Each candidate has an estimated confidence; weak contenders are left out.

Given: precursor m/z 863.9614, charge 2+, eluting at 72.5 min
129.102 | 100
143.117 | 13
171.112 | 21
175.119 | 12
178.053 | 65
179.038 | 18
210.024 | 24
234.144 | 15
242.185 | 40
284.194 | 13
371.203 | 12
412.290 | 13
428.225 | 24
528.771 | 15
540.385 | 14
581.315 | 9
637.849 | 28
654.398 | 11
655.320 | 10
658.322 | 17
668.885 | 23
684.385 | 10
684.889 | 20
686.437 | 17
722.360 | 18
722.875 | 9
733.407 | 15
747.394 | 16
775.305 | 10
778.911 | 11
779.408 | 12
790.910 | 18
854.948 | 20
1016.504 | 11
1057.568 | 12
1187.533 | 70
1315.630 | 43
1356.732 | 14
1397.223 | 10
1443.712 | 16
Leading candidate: GILKKGDECELLGHSK (confident)
Molecular formula: C74H127N21O24S | Monoisotopic mass: 1725.9084 Da | Error: -0.1 ppm | Explained intensity: 62% | Bond coverage: 9 of 15 | Taxon: Homo sapiens
Fragment assignments: 234.144 [y2 +SK] | 371.203 [y3 +H] | 428.225 [y4 +G] | 654.398 [y6 +LL] | 1187.533 [y11] | 1315.630 [y12 +K] | 658.322 [y12++] | 1443.712 [y13 +K] | 722.360 [y13++] | 778.911 [y14++ +L] | 171.112 [b2 +GI] | 284.194 [b3 +L] | 412.290 [b4 +K] | 540.385 [b5 +K] | 1356.732 [b13] | 747.394 [b14++ +H] | 790.910 [b15++ +S] | 129.102 [y1-H2O] | 143.117 [a2] | 854.948 [precursor-H2O++] | 242.185 [int(LK)] | 779.408 [y14++ iso1]

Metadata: The study covers Homo sapiens and Mus musculus. Proteins were subjected to digestion with trypsin. Run on Q Exactive.